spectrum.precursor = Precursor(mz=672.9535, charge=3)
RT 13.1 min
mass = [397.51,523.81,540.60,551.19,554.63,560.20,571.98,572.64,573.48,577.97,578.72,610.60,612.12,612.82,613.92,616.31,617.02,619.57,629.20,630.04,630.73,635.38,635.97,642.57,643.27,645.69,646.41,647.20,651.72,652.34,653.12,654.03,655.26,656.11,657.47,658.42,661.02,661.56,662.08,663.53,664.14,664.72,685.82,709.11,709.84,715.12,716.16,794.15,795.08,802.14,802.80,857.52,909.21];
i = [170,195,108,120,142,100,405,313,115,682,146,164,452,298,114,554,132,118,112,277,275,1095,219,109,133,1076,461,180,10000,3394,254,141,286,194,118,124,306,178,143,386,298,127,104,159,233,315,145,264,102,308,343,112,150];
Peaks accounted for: 651.72 = y10^2+ | 635.38 = y15^3+
ID: IGDQWDKQHDM[Oxidation]GHM[Oxidation]MR (possible, 40%) or IGDQWDKQHDM[Oxidation]GHMM[Oxidation]R (possible, 40%) or IGDQWDKQHDMGHM[Oxidation]M[Oxidation]R (unlikely, 10%)
Source protein: Fibronectin (FN1, P02751) | Neutral mass: 2015.839 Da

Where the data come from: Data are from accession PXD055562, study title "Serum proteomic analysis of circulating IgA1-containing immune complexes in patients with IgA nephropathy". The material is from Homo sapiens. The digesting enzyme was trypsin. Source instrument: LTQ Orbitrap Velos. The fragment scans are low resolution (about ±0.5 m/z).